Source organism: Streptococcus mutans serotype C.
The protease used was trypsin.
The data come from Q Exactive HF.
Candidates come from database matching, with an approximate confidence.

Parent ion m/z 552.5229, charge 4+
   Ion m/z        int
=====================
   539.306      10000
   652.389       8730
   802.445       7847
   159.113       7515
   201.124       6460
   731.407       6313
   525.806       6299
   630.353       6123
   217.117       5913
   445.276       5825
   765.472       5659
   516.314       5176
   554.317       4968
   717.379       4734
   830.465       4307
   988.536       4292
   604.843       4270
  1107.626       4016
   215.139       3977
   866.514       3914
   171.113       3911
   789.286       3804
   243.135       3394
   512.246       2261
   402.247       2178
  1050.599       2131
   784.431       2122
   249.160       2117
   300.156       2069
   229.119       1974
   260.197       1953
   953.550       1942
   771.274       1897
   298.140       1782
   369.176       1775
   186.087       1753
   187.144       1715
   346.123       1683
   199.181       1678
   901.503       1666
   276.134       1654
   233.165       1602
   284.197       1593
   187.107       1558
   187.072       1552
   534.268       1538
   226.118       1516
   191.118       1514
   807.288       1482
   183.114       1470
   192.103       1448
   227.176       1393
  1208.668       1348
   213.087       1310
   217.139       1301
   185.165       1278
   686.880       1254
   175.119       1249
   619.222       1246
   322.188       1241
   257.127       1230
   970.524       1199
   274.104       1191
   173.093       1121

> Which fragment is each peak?
mz,ion
260.20,y2 +IK
445.28,y4 +GQ
516.31,y5 +A
630.35,y6 +N
731.41,y7 +T
802.45,y8 +A
901.50,y9 +V
988.54,y10 +S
274.10,b3 +SGE
619.22,b6 +TED
807.29,b8 +ST
784.43,y8-H2O
970.52,y10-H2O
789.29,b8-H2O
300.16,internal IAD
346.12,internal TED

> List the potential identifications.
SGETEDSTIADISVATNAGQIK
Assignment confidence: very strong
Next best: none
Another precursor seems to contribute: GLIYTGPSTILHNLR (3+, m/z 552.31): b2 171.11, y1 175.12, b3 284.20, y3 402.25, y4 539.31, y5 652.39, y6 765.47, y7 866.51, y8 953.55, y9 1050.60, y10 1107.63, y11 1208.67